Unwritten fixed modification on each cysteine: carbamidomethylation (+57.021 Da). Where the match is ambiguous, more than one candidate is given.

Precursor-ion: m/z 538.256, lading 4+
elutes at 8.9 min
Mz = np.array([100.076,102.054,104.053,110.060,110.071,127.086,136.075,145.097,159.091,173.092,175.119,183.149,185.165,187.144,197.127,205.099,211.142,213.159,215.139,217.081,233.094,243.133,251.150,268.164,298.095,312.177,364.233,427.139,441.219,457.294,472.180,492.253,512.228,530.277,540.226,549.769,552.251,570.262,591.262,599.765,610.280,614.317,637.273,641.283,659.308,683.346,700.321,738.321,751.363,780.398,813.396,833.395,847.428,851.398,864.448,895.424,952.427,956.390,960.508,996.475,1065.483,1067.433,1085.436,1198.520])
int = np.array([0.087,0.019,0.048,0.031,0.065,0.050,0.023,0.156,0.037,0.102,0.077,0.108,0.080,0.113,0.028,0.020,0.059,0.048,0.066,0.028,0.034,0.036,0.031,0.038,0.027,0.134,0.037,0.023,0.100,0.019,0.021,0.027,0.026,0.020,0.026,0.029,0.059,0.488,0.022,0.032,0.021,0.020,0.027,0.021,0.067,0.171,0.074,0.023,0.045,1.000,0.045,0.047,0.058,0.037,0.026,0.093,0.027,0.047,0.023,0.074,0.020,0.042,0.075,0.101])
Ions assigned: {"y1 +R": 175.119, "y2 +H": 312.177, "y3 +E": 441.219, "y4 +E": 570.262, "y5 +I": 683.346, "y6 +P": 780.398, "y7 +D": 895.424, "y8 +T": 996.475, "b2 +AT": 173.092, "y4-H2O": 552.251, "b3-H2O": 268.164, "a2": 145.097, "internal PL-CO": 183.149, "internal TL-CO": 187.144, "internal TL-H2O": 197.127, "internal TM-CO": 205.099, "internal PL": 211.142, "internal TL": 215.139, "internal TD": 217.081, "internal TM": 233.094, "internal LE": 243.133, "internal CH": 298.095, "internal ECH": 427.139, "internal LECH": 540.226, "internal PLTMTD": 659.308, "E immonium": 102.054, "M immonium": 104.053, "H immonium": 110.071}
Rank 1: ATLECHPLTMTDPIEEHR
Chance of being right: 99%
Modified residues: only the fixed ones; Theoretical neutral mass: 2148.9932 Da; Share of listed intensity explained: 70%; Precursor neutral mass: 2148.995 Da; Order not shown by the fragments: A1-T2, L3-M10

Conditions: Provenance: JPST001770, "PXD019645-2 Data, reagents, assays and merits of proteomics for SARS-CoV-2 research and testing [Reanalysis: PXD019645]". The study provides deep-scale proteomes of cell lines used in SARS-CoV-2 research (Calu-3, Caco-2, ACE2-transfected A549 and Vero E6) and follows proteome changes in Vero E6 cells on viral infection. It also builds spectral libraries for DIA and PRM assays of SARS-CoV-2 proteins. Cleavage enzyme: trypsin. The peptides were measured on Orbitrap Fusion Lumos.